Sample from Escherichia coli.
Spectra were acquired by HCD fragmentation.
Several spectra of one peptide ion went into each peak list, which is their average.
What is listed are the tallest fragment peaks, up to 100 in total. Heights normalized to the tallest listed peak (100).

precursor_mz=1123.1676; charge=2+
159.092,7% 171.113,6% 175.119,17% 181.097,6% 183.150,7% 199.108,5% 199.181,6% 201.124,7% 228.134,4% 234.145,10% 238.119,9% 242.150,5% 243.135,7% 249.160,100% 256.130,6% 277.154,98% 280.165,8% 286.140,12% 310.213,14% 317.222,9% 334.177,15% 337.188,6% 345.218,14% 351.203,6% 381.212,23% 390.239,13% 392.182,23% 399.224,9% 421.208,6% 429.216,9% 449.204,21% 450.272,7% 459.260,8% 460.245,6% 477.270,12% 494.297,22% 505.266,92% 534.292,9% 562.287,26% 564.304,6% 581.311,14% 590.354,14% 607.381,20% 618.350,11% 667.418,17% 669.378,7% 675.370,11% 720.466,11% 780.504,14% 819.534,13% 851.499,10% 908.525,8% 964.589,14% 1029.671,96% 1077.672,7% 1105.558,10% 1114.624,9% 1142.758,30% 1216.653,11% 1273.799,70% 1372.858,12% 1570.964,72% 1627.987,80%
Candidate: YILDLGPTVMLPIVIIIFSK, 0.99
Intensity explained: 72% | Source protein: PTS system galactitol-specific EIIC component (gatC, P69831) | Residues: 8-27 | Taxon: Escherichia coli
Annotated peaks: 171.113 is int LG; 181.097 is int PT-H2O; 199.108 is int PT; 201.124 is int TV; 234.145 is y2; 238.119 is int GPT-H2O; 249.160 is a2; 256.130 is int GPT; 277.154 is b2; 286.140 is int DLG; 310.213 is int PIV; 381.212 is y3; 390.239 is b3; 399.224 is int LDLG; 429.216 is int PTVM; 477.270 is y4-NH3; 494.297 is y4; 505.266 is b4; 590.354 is y5-NH3; 607.381 is y5; 618.350 is b5; 675.370 is b6; 720.466 is y6; 819.534 is y7; 1029.671 is y9; 1142.758 is y10; 1273.799 is y11; 1372.858 is y12; 1570.964 is y14; 1627.987 is y15